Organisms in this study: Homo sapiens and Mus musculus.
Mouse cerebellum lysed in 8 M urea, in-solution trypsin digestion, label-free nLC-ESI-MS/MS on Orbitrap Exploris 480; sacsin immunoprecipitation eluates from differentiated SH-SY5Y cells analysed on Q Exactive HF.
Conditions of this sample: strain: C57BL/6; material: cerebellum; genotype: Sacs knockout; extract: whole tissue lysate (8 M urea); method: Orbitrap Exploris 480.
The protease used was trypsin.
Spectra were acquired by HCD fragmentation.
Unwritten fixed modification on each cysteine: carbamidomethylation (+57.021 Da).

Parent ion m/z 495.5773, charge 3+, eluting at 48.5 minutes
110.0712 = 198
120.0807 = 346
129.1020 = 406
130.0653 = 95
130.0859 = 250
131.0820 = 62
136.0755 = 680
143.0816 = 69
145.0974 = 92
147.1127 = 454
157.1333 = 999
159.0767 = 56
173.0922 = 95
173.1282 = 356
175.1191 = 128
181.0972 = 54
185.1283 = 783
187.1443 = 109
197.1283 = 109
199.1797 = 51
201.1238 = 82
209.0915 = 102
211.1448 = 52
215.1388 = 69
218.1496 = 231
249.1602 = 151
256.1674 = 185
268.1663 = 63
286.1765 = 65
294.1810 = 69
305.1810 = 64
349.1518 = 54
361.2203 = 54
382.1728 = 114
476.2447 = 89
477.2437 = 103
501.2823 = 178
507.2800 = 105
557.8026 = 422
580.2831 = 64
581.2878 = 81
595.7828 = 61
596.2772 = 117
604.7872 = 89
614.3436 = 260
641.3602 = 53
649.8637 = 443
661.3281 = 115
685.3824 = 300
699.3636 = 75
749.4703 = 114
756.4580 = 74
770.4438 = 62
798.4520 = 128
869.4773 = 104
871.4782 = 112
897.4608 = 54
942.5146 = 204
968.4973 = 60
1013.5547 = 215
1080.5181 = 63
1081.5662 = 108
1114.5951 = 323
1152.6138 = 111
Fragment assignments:
147.1127	y1
294.1810	y2
1080.5181	y8
604.7872	y9++
661.3281	y10++
596.2772	b9++
129.1020	y1-H2O
130.0859	y1-NH3
595.7828	y9-H2O++
249.1602	a2
120.0807	Imm-F
136.0755	Imm-Y
Assignment: YLQDWAREEFK
Conf.: confident, 99%
Molecular formula: C69H97N17O20
Calculated mass: 1483.7096 Da
Error: +0.3 ppm
Backbone bonds with an ion: 5 of 10
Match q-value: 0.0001
From protein: LYR motif-containing protein 2 (Lyrm2, Q8R033)
Taxon: Mus musculus
Measured neutral mass: 1483.710 Da
Stretches of unproven order: D4-E9